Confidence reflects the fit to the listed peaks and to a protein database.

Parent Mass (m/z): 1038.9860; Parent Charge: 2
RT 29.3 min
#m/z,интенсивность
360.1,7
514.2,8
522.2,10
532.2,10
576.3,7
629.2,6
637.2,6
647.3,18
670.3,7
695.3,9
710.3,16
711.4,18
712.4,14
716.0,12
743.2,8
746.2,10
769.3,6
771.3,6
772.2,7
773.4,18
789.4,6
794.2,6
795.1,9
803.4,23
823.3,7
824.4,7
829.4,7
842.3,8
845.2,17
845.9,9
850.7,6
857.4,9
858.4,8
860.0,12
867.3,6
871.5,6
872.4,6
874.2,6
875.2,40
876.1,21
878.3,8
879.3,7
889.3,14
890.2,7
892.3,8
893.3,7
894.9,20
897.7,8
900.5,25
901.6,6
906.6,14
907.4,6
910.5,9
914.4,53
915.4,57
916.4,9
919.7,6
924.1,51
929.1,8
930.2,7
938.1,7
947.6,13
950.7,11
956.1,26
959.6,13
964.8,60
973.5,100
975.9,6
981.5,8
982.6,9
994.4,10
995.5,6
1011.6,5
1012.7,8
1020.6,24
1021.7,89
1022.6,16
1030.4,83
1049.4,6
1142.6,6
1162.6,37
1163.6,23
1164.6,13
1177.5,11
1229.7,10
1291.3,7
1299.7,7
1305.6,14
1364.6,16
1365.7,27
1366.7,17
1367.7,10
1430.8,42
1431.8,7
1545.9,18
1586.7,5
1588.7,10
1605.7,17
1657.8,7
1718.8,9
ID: C(cam)QAGDDSNSNKKNADLQVL
Posterior probability: 99%
Modified residues: carbamidomethylation on C1 | Error: +1.6 ppm | Intensity explained: 36% | From protein: Polymeric immunoglobulin receptor (PIGR, P01833) | Organism: Homo sapiens | Observed mass: 2075.957 Da | Order taken from the database: C1-Q2, G4-D5, S7-N8, A14-D15
Peak assignments: 900.5 -> y8 | 1142.6 -> y10 | 1229.7 -> y11 | 1430.8 -> y13 | 716.0 -> y13²⁺ | 1545.9 -> y14 | 773.4 -> y14²⁺ | 894.9 -> y17²⁺ | 360.1 -> b3 | 532.2 -> b5 | 647.3 -> b6 | 1049.4 -> b10 | 1177.5 -> b11 | 1305.6 -> b12 | 710.3 -> b13²⁺ | 1605.7 -> b15 | 803.4 -> b15²⁺ | 1718.8 -> b16 | 924.1 -> b17²⁺ | 973.5 -> b18²⁺ | 1011.6 -> y9-NH3 | 514.2 -> b5-H2O | 629.2 -> b6-H2O | 1588.7 -> b15-NH3 | 1030.4 -> prec-H2O²⁺ | 901.6 -> y8+i | 1431.8 -> y13+i

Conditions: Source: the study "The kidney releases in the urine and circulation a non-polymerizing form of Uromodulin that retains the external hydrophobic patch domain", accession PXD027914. Sample species: Homo sapiens. Sample details: method: Orbitrap Fusion Lumos, chymotrypsin digest, CID. Cleaved with chymotrypsin. Frag. method: CID. Fragment tolerance: 0.5 m/z.